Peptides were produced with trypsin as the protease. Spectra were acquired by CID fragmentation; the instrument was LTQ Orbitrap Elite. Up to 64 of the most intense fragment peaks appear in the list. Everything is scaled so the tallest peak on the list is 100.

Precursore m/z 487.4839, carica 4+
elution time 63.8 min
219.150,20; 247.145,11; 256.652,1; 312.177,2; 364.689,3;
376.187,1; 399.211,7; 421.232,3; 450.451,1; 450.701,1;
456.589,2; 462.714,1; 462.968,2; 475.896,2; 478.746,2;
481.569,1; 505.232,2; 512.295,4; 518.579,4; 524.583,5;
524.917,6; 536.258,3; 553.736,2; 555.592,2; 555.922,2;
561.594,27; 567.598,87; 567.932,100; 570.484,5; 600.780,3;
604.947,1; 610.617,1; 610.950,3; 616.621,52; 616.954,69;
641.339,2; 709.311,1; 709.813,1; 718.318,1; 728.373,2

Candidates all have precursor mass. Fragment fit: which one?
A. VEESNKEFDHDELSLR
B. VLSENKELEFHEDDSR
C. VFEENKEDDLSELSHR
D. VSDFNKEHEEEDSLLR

Option C: VFEENKEDDLSELSHR. Matches (b and y ions) = 1 for A, 2 for B, 20 for C and 1 for D.

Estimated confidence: near certain
Marked peaks: {"y2": 312.177, "y3": 399.211, "y4": 512.295, "y4^2": 256.652, "y5": 641.339, "y6": 728.373, "y6^2": 364.689, "y7^2": 421.232, "y8^2": 478.746, "y9^2": 536.258, "y10^2": 600.780, "y12^3": 481.569, "y13^3": 524.583, "y14^3": 567.598, "y15^3": 616.621, "y15^4": 462.714, "b2": 247.145, "b3": 376.187, "b4": 505.232, "b9^2": 553.736, "b12^2": 718.318, "b12-18^2": 709.311, "a2": 219.150, "y15^4 13C": 462.968, "y13^3 13C": 524.917, "y14^3 13C": 567.932, "y15^3 13C": 616.954, "b12-18^2 13C": 709.813}